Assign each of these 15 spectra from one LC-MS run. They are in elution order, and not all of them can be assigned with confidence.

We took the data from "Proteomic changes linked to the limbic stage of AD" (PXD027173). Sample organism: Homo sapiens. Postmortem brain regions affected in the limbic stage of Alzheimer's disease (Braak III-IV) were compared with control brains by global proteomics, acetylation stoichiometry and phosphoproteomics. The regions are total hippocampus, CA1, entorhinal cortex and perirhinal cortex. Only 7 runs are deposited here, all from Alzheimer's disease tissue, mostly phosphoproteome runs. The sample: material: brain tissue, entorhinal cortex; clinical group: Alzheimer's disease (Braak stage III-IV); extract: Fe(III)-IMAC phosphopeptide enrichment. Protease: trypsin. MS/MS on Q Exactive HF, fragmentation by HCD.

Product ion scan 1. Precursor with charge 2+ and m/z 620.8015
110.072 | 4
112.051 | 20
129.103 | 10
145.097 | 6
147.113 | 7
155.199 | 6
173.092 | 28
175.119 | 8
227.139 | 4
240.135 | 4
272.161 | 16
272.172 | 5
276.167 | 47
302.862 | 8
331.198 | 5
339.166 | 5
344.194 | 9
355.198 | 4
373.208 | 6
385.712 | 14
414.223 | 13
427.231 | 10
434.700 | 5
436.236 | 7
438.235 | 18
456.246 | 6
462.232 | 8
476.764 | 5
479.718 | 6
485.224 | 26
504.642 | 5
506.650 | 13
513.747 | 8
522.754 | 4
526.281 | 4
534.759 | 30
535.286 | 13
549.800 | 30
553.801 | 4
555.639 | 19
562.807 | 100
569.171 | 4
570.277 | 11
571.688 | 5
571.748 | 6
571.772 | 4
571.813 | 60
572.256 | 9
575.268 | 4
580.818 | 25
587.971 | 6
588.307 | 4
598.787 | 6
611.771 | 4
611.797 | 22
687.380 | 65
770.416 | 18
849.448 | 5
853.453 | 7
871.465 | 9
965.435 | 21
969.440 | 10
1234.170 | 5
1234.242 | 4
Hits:
* TAVTT(ph)PKGETR | very strong, 99%
Mass error: +1.9 ppm | Share of listed intensity explained: 51%
Ion assignments: {"a2": 145.097, "b2": 173.092, "y1": 175.119, "b3": 272.161, "y2": 276.167, "y6(2+)": 344.194, "b4-H2O": 355.198, "b4": 373.208, "y7-H3PO4(2+)": 385.712, "y7(2+)": 434.700, "y8-H3PO4(2+)": 436.236, "b5-H3PO4": 456.246, "y4": 462.232, "y8(2+)": 485.224, "y9(2+)": 534.759, "y10(2+)": 570.277, "p-H3PO4(2+)": 571.813, "p-H2O(2+)": 611.797, "y6": 687.380, "y7-H3PO4": 770.416, "y8-H3PO4": 871.465, "b9": 965.435, "y8": 969.440}

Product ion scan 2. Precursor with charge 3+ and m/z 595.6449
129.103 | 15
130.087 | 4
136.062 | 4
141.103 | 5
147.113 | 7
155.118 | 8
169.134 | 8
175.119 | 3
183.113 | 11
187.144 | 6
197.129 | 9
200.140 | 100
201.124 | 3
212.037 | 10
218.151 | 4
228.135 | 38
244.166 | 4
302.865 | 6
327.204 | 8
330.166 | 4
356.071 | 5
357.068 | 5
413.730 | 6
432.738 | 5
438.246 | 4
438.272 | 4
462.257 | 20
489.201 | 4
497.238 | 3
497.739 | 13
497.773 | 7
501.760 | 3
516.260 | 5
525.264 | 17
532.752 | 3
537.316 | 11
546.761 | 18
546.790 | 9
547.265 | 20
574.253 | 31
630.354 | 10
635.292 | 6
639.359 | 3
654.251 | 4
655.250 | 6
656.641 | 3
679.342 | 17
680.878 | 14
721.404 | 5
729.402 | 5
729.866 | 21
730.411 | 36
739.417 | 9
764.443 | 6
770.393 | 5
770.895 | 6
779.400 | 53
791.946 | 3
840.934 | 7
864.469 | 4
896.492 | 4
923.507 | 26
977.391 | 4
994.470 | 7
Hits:
* NIVTPRT(ph)PPPSQGKGR | strong, 90%
Mass error: +1.9 ppm | Share of listed intensity explained: 54%
Ion assignments: {"y1": 175.119, "int VT-H2O": 183.113, "a2": 200.140, "int VT": 201.124, "b2": 228.135, "b3": 327.204, "y8(2+)": 413.730, "y9(2+)": 462.257, "y12-H3PO4(2+)": 630.354, "y12(2+)": 679.342, "y13-H3PO4(2+)": 680.878, "y7": 729.402, "y13(2+)": 729.866, "y14-H3PO4(2+)": 730.411, "b7-H3PO4": 764.443, "y14-H2O(2+)": 770.393, "y14-H2O(2+) M+1": 770.895, "y14(2+)": 779.400, "y9": 923.507}

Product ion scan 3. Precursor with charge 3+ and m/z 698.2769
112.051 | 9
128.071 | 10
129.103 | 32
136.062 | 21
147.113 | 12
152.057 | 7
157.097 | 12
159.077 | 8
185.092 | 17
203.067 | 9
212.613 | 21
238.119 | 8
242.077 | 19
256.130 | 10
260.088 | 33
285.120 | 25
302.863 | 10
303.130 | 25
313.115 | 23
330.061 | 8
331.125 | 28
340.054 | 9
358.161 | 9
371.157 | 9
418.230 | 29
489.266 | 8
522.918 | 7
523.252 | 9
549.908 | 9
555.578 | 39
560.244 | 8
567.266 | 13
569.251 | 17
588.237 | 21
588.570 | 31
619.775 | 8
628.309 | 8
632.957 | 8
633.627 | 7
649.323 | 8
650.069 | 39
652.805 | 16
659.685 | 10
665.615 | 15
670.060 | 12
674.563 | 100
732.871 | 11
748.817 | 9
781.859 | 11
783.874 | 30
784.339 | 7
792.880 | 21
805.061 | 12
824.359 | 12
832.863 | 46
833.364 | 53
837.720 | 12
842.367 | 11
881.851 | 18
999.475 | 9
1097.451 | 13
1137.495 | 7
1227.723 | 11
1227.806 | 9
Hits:
* SDGAPASDS(ph)KPGS(ph)SEAAPSSK | very weak, 25%
* SDGAPASDS(ph)KPGSS(ph)EAAPSSK | very weak, 20%
* SDGAPAS(ph)DSKPGS(ph)SEAAPSSK | very weak, 20%
* SDGAPAS(ph)DSKPGSS(ph)EAAPSSK | very weak, 20%
These differ only in where the modification sits.
Ion assignments under the best match: {"y1-H2O": 129.103, "y1": 147.113, "b2": 203.067, "int PAS-H2O": 238.119, "b3-H2O": 242.077, "int PAS": 256.130, "b3": 260.088, "a4": 303.130, "b4-H2O": 313.115, "b4": 331.125, "int PASD": 371.157, "y4": 418.230, "y5": 489.266, "p-H3PO4(3+)": 665.615, "y15-H3PO4(2+)": 748.817, "y16-H3PO4(2+)": 784.339, "y17-H3PO4(2+)": 832.863, "y17-H3PO4(2+) M+1": 833.364, "y17(2+)": 881.851, "y11-H3PO4": 999.475, "y11": 1097.451}

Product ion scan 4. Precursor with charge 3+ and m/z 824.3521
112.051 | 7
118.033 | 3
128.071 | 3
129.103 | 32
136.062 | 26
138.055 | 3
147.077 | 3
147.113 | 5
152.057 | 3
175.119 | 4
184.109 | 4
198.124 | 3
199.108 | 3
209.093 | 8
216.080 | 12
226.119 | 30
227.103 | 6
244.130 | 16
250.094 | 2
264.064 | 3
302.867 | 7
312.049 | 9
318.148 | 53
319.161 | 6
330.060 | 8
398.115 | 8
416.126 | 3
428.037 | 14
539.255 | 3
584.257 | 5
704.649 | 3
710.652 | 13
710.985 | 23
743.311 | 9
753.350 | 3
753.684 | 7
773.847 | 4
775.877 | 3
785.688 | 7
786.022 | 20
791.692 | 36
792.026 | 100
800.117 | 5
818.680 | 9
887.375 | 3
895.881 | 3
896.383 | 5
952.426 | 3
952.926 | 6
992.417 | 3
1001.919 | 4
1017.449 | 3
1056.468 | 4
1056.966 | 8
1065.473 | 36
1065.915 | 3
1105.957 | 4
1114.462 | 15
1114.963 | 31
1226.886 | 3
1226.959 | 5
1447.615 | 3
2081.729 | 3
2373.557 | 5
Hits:
* DKPEIEDVGS(ph)DEEEEKKDGDK | very strong, 99%
Mass error: +2.9 ppm | Share of listed intensity explained: 56%
Ion assignments: {"y1-H2O": 129.103, "y1": 147.113, "b2-H2O": 226.119, "b2-NH3": 227.103, "b2": 244.130, "y3": 319.161, "y9(2+)": 539.255, "b11-H3PO4(2+)": 584.257, "y19(3+)": 743.311, "y14-H3PO4(2+)": 773.847, "p-H3PO4(3+)": 791.692, "p-H3PO4(3+) M+1": 792.026, "p-NH3(3+)": 818.680, "y16-H3PO4(2+)": 895.881, "y16-H3PO4(2+) M+1": 896.383, "y17-H3PO4(2+)": 952.426, "y17-H3PO4(2+) M+1": 952.926, "b19-H3PO4(2+)": 1056.468, "b19-H3PO4(2+) M+1": 1056.966, "y19-H3PO4(2+)": 1065.473, "y19-NH3(2+)": 1105.957, "y19(2+)": 1114.462, "y19(2+) M+1": 1114.963, "y13-H3PO4": 1447.615}

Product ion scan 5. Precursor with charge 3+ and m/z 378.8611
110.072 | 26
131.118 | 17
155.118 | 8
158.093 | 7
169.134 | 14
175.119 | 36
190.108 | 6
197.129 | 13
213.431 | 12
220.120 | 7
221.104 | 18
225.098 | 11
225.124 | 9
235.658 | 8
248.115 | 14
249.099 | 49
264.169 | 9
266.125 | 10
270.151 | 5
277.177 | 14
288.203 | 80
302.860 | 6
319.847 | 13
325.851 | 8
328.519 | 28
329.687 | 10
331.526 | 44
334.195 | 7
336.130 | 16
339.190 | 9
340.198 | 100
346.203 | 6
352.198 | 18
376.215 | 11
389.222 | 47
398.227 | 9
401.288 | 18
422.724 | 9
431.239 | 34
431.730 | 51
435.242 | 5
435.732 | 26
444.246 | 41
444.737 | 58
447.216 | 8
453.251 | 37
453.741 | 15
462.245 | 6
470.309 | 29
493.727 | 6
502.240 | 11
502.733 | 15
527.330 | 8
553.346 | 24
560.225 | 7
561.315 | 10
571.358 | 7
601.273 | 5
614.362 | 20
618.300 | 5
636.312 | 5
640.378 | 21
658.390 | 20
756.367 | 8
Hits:
* LQHSTS(ph)ILR | strong, 95%
Mass error: +1.8 ppm | Share of listed intensity explained: 25%
Ion assignments: {"imm H": 110.072, "y1-NH3": 158.093, "y1": 175.119, "b3(2+)": 190.108, "b2-NH3": 225.124, "y4-H3PO4(2+)": 235.658, "y2": 288.203, "p-H3PO4(3+)": 346.203, "y7-H3PO4(2+)": 398.227, "y3": 401.288, "y7(2+)": 447.216, "y4-H3PO4": 470.309, "y8-H2O(2+)": 502.240, "y8-NH3(2+)": 502.733, "y5-H3PO4": 571.358, "b6-H3PO4": 636.312, "y6-H3PO4": 658.390, "y6": 756.367}

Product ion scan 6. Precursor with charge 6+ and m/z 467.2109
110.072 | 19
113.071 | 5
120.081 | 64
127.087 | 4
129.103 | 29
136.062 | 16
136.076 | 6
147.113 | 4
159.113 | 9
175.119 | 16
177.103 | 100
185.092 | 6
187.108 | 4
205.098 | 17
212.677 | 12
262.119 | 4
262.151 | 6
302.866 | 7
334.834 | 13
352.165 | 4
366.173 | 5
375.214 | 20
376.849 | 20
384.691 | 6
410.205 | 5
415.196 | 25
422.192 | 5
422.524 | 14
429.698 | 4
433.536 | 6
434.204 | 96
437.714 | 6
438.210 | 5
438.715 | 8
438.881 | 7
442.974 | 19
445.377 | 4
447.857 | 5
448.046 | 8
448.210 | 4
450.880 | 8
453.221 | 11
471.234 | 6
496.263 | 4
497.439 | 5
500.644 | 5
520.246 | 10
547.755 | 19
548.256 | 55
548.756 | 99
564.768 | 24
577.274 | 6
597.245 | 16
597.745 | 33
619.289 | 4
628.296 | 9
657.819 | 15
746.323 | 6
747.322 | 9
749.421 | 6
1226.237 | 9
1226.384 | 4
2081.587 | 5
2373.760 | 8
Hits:
* DSHHTLLHQEGMSVGS(ph)PHGSQPHSR | strong, 90%
Mass error: +2.8 ppm | Share of listed intensity explained: 15%
Ion assignments: {"imm H": 110.072, "y1": 175.119, "y2": 262.151, "y9(3+)": 334.834, "y7(2+)": 384.691, "y23(6+)": 433.536, "p-H3PO4(6+)": 450.880, "y8(2+)": 453.221, "b8(2+)": 471.234, "y4": 496.263, "y11-H3PO4(2+)": 564.768, "b11-H2O(2+)": 619.289, "b11(2+)": 628.296, "y13-H3PO4(2+)": 657.819}

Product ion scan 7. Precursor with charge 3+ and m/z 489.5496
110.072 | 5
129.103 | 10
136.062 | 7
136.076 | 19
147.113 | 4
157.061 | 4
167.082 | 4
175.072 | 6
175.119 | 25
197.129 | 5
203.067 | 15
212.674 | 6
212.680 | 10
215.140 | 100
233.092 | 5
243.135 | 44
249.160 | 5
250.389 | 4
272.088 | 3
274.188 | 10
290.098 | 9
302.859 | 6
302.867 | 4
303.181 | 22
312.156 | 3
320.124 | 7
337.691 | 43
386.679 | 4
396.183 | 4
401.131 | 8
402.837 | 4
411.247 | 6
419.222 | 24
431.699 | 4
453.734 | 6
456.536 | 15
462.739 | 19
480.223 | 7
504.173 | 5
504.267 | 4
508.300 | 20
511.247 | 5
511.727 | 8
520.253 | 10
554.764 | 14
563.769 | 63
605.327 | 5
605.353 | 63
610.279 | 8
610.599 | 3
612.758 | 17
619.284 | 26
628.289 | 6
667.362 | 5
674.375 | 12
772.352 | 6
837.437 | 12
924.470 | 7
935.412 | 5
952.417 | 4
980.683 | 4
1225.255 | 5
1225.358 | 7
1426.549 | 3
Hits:
* LESDSYS(ph)PPHVR | very strong, 99%
Mass error: +2.1 ppm | Share of listed intensity explained: 72%
Ion assignments: {"imm H": 110.072, "imm Y": 136.076, "int SD-CO": 175.072, "y1": 175.119, "int SD": 203.067, "a2": 215.140, "b2": 243.135, "int SDS-H2O": 272.088, "y2": 274.188, "int SDS": 290.098, "y5(2+)": 303.181, "b3-H2O": 312.156, "y6-H3PO4(2+)": 337.691, "y6(2+)": 386.679, "y3": 411.247, "y7-H3PO4(2+)": 419.222, "y8-H3PO4(2+)": 462.739, "y4": 508.300, "y8(2+)": 511.727, "y9-H3PO4(2+)": 520.253, "y10-H3PO4(2+)": 563.769, "y5": 605.353, "y10(2+)": 612.758, "y11-H3PO4(2+)": 628.289, "y6-H3PO4": 674.375, "y6": 772.352, "y7-H3PO4": 837.437, "y8-H3PO4": 924.470, "y7": 935.412}

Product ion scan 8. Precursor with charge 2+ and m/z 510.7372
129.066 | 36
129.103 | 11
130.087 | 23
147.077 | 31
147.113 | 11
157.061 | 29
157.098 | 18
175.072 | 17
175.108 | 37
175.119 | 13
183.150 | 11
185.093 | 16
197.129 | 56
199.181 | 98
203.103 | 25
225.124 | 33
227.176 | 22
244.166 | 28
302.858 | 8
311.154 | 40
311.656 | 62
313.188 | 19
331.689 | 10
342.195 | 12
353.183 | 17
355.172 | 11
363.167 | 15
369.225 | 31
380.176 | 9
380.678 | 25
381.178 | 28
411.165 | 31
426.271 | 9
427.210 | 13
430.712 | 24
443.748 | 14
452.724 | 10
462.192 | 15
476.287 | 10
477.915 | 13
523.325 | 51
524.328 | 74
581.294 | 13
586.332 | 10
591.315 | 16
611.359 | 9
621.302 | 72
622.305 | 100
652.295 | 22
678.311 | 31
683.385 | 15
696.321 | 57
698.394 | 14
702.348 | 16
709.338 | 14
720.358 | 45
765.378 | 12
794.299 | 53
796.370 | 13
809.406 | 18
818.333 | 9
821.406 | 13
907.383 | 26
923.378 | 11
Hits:
* LLDTS(ph)TYK | weak, 45%
* LLDT(ph)STYK | very weak, 35%
* LLDTST(ph)YK | very weak, 15%
These differ only in where the modification sits.
Ion assignments under the best match: {"y1-H2O": 129.103, "y1-NH3": 130.087, "y1": 147.113, "a2": 199.181, "b2": 227.176, "y5-H3PO4": 581.294, "y6-H3PO4": 696.321, "y6": 794.299, "y7-H3PO4": 809.406, "y7": 907.383}

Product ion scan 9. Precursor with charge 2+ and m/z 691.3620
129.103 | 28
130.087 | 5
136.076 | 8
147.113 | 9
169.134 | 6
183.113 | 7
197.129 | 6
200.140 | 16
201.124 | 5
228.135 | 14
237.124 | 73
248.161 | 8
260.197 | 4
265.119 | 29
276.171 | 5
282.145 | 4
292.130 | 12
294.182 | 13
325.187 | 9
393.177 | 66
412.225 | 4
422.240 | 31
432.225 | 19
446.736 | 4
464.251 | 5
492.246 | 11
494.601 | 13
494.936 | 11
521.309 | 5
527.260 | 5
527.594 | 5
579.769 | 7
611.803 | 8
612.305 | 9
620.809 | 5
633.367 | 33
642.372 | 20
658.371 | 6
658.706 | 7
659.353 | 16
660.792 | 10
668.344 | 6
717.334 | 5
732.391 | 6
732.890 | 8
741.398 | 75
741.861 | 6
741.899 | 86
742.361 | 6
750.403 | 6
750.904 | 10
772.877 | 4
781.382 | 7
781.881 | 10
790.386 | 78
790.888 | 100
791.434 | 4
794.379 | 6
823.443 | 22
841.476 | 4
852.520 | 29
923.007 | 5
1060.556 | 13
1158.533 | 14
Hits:
* KFSS(ph)PPPLSITK | moderate, 70%
* KFS(ph)SPPPLSITK | very weak, 15%
These differ only in where the modification sits.
Ion assignments under the best match: {"y1-H2O": 129.103, "y1-NH3": 130.087, "y1": 147.113, "y2": 248.161, "b2": 276.171, "b4-H3PO4": 432.225, "p-H3PO4(2+)": 642.372, "y8": 852.520}

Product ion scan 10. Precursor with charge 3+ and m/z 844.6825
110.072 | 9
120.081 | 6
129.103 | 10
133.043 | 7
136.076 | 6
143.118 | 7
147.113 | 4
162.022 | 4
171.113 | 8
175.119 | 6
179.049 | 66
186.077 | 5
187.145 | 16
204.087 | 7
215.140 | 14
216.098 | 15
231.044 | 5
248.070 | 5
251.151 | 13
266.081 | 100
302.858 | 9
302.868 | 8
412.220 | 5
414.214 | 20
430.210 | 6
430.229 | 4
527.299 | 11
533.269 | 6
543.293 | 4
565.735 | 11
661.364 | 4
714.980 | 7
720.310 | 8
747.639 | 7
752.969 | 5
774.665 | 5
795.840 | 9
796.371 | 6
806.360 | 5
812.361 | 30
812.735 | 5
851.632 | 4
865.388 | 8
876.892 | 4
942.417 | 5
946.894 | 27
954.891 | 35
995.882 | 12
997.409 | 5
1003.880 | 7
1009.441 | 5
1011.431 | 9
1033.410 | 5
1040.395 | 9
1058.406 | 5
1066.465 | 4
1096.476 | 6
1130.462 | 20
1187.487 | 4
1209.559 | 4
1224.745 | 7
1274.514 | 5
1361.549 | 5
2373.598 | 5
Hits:
* TLSQSSES(ph)GTLSSGPPGHTM(ox)EVSC(cam) | very weak, 30%
* TLSQSS(ph)ESGTLSSGPPGHTM(ox)EVSC(cam) | very weak, 30%
* TLSQS(ph)SESGTLSSGPPGHTM(ox)EVSC(cam) | very weak, 25%
* anything else | very weak, 15%
These differ only in where the modification sits.
Ion assignments under the best match: {"imm H": 110.072, "imm C(cam)": 133.043, "y1": 179.049, "a2": 187.145, "b2": 215.140, "int SQ": 216.098, "y2-H2O": 248.070, "y2": 266.081, "b4-H2O": 412.220, "b4": 430.229, "y10(2+)": 565.735, "y9": 1033.410, "b10-H2O": 1040.395, "b10": 1058.406, "y10-CH4SO": 1066.465, "y10": 1130.462, "y11": 1187.487, "y12": 1274.514, "y13": 1361.549}

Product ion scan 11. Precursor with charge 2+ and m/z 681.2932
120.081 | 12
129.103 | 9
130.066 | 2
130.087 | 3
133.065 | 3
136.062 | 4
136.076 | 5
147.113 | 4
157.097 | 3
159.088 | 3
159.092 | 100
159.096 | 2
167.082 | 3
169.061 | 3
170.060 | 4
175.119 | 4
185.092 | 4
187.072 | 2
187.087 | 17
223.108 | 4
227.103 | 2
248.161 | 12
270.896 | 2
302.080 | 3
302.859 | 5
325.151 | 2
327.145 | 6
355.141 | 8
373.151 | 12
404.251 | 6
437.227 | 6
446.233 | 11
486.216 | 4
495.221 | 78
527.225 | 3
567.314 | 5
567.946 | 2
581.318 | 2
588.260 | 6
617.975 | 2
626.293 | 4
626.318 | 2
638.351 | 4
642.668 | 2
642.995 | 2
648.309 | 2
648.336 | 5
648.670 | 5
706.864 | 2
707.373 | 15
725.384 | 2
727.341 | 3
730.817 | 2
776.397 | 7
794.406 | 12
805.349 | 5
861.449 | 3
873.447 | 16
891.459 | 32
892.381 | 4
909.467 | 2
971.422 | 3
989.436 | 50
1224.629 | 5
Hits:
* EGWPSS(ph)AYGVTK | strong, 95%
Mass error: +1.3 ppm | Share of listed intensity explained: 72%
Ion assignments: {"y1-H2O": 129.103, "y1-NH3": 130.087, "imm Y": 136.076, "y1": 147.113, "int GV": 157.097, "imm W": 159.092, "int PS-H2O": 167.082, "b2-H2O": 169.061, "int PS": 185.092, "b2": 187.072, "y2": 248.161, "b3-H2O": 355.141, "b3": 373.151, "y4": 404.251, "y9-H3PO4(2+)": 446.233, "y9-H2O(2+)": 486.216, "y9(2+)": 495.221, "y5": 567.314, "y10(2+)": 588.260, "y6": 638.351, "y7-H3PO4": 707.373, "y8-H3PO4": 794.406, "y7": 805.349, "y9-H3PO4": 891.459, "y8": 892.381, "y9-H2O": 971.422, "y9": 989.436}

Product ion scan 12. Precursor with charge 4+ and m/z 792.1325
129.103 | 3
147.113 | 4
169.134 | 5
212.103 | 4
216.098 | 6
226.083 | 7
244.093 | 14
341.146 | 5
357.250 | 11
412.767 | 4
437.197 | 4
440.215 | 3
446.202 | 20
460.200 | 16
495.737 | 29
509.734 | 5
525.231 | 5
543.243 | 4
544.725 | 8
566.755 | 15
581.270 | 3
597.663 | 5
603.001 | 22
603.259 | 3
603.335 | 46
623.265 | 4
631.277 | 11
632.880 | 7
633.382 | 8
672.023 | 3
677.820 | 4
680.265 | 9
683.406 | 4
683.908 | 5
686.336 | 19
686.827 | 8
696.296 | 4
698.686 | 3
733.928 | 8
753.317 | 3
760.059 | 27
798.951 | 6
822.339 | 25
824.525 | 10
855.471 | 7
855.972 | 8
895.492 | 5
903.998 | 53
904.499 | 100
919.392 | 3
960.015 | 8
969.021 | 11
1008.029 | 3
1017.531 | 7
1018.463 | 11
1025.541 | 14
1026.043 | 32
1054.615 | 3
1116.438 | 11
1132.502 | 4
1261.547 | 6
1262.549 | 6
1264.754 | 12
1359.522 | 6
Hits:
* VTNHEDGS(ph)PVNEPNETTPLTEPEKLPLK | very strong, 99%
Mass error: +3.0 ppm | Share of listed intensity explained: 75%
Ion assignments: {"y1-H2O": 129.103, "y1": 147.113, "int PN": 212.103, "int TN": 216.098, "int NE-H2O": 226.083, "int NE": 244.093, "int NEP": 341.146, "y3": 357.250, "y7(2+)": 412.767, "int PVNE": 440.215, "b9-H3PO4(2+)": 460.200, "b10-H3PO4(2+)": 509.734, "int PNETT": 543.243, "b11-H3PO4(2+)": 566.755, "b5": 581.270, "y16(3+)": 603.001, "y16(3+) M+1": 603.335, "b12-H3PO4(2+)": 631.277, "y11(2+)": 632.880, "y11(2+) M+1": 633.382, "b12(2+)": 680.265, "y12(2+)": 683.406, "y12(2+) M+1": 683.908, "b6": 696.296, "y13(2+)": 733.928, "b7": 753.317, "b8-H3PO4": 822.339, "y7": 824.525, "y15(2+)": 855.471, "y15(2+) M+1": 855.972, "y16-NH3(2+)": 895.492, "y16(2+)": 903.998, "y16(2+) M+1": 904.499, "b9-H3PO4": 919.392, "b10-H3PO4": 1018.463, "y18(2+)": 1025.541, "y18(2+) M+1": 1026.043, "y9": 1054.615, "b10": 1116.438, "b11-H3PO4": 1132.502, "b12-H3PO4": 1261.547, "b12-H3PO4 M+1": 1262.549, "y11": 1264.754, "b12": 1359.522}

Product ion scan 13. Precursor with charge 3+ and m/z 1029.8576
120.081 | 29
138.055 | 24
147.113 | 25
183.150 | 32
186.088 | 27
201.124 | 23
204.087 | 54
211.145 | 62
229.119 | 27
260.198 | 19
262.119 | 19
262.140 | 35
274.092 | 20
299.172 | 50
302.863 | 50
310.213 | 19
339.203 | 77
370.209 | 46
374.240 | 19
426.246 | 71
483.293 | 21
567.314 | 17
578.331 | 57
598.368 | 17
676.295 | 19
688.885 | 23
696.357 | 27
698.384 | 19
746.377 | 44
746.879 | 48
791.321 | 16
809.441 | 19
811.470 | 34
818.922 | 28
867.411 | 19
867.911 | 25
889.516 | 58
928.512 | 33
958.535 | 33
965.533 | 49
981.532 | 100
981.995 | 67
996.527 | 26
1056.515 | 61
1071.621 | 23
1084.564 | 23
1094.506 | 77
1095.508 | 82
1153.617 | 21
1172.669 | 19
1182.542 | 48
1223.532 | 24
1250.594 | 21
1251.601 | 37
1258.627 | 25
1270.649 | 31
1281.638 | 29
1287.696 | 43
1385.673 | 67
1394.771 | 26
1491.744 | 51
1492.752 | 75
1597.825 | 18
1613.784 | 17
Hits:
* NAIAITNISSSDAPLQPLVSS(ph)PSLQAAVDK | moderate, 75%
* NAIAITNISSSDAPLQPLVS(ph)SPSLQAAVDK | very weak, 10%
* NAIAITNISSSDAPLQPLVSSPS(ph)LQAAVDK | very weak, 5%
These differ only in where the modification sits.
Ion assignments under the best match: {"y1": 147.113, "b2": 186.088, "y2": 262.140, "b3": 299.172, "int PLV": 310.213, "int PLQ": 339.203, "b4": 370.209, "b5": 483.293, "b6-NH3": 567.314, "b7": 698.384, "y14(2+)": 746.377, "y14(2+) M+1": 746.879, "b8": 811.470, "y9": 928.512, "y11-H3PO4": 1084.564, "y10": 1095.508, "y11": 1182.542, "b13": 1258.627, "y14": 1491.744, "y14 M+1": 1492.752}

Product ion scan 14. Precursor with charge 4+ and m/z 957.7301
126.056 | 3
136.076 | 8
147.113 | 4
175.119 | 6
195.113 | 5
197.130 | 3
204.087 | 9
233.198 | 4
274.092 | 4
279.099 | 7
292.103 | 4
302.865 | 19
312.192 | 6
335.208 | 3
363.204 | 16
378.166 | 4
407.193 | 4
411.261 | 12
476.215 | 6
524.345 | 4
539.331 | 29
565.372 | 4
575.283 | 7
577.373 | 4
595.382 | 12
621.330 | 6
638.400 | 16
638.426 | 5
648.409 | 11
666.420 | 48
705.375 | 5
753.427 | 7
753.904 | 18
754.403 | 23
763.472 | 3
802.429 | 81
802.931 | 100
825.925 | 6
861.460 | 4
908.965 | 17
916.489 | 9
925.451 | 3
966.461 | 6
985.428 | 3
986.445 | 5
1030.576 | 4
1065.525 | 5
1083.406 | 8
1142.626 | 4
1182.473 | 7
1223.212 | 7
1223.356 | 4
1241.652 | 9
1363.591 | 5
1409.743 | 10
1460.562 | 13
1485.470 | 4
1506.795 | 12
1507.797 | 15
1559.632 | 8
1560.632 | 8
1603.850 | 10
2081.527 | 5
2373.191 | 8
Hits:
* TPLVLAAPPPDS(ph)PPAEDVYDVPPPAPDLYDVPPGLR | strong, 85%
* TPLVLAAPPPDSPPAEDVY(ph)DVPPPAPDLYDVPPGLR | very weak, 5%
These differ only in where the modification sits.
Mass error: +4.3 ppm | Share of listed intensity explained: 73%
Ion assignments under the best match: {"imm Y": 136.076, "y1": 175.119, "int PP": 195.113, "int VP": 197.130, "int YD": 279.099, "b3": 312.192, "int APPP": 363.204, "int DVY": 378.166, "int PPPD": 407.193, "b4": 411.261, "b5": 524.345, "y5": 539.331, "int PLVLAA": 565.372, "int PPPAPD": 575.283, "b6-H2O": 577.373, "b6": 595.382, "y11(2+)": 621.330, "y6": 638.400, "a7": 638.426, "b7-H2O": 648.409, "b7": 666.420, "y13(2+)": 705.375, "y7": 753.427, "y14(2+)": 753.904, "y14(2+) M+1": 754.403, "b8": 763.472, "y15(2+)": 802.429, "y15(2+) M+1": 802.931, "y8": 916.489, "y11": 1241.652, "y13": 1409.743, "y14": 1506.795, "y14 M+1": 1507.797, "y15": 1603.850}

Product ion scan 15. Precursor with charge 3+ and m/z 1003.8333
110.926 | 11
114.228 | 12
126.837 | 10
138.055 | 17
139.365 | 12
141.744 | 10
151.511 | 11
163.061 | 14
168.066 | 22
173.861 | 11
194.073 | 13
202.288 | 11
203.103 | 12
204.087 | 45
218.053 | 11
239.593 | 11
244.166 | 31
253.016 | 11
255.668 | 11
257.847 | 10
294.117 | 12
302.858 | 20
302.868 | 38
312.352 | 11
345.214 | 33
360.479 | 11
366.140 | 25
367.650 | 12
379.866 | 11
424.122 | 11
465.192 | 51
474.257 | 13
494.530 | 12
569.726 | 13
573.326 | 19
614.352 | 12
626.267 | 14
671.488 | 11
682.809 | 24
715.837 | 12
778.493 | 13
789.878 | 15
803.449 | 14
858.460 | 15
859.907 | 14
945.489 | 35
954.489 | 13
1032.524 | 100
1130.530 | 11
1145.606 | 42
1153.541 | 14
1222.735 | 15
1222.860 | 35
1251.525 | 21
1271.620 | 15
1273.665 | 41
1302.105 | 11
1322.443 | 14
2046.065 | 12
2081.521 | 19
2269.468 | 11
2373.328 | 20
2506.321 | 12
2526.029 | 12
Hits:
* S(ph)GSGPTQDLNTILLTSAQLSSDVAVETPK | moderate, 70%
* SGS(ph)GPTQDLNTILLTSAQLSSDVAVETPK | very weak, 15%
* SGSGPT(ph)QDLNTILLTSAQLSSDVAVETPK | very weak, 5%
These differ only in where the modification sits.
Ion assignments under the best match: {"y2": 244.166, "y3": 345.214, "y4": 474.257, "y5": 573.326, "y8": 858.460, "y9": 945.489, "y10": 1032.524, "y11": 1145.606, "b12-H3PO4": 1153.541, "b12": 1251.525, "y12": 1273.665}